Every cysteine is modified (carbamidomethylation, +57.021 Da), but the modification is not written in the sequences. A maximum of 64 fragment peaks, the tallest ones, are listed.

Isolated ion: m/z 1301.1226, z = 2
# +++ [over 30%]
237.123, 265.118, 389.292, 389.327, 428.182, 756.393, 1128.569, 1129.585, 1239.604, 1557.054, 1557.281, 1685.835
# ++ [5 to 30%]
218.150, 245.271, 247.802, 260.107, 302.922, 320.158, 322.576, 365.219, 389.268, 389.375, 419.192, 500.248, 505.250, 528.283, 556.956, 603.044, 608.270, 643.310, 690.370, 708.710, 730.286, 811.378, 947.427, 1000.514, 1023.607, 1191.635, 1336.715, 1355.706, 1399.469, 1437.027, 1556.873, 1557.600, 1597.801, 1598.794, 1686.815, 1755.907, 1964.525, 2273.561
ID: TYYVGFDASGGGAVQGAMILDYFAK
Confidence: secure, 99%
Calculated mass: 2600.2257 Da; Precursor mass error: +1.9 ppm; Backbone bonds with an ion: 11 of 24; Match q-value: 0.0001; Observed mass: 2600.231 Da
Peak identities: y2 = 218.150; a2 = 237.123; int(GAM) = 260.107; b2 = 265.118; int(YVG) = 320.158; y3 = 365.219; int(VGFD) = 419.192; b3 = 428.182; y4 = 528.283; y5 = 643.310; y6 = 756.393; y8 = 1000.514; y10 = 1128.569; y11-NH3 = 1239.604; y12 = 1355.706; y16 = 1597.801; y16 isotope = 1598.794

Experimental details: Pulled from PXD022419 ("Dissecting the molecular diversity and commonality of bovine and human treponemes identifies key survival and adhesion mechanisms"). Sample details: organism: Treponema phagedenis; material: cell pellet. Enzymatic digestion was performed using trypsin. Measured on Q Exactive.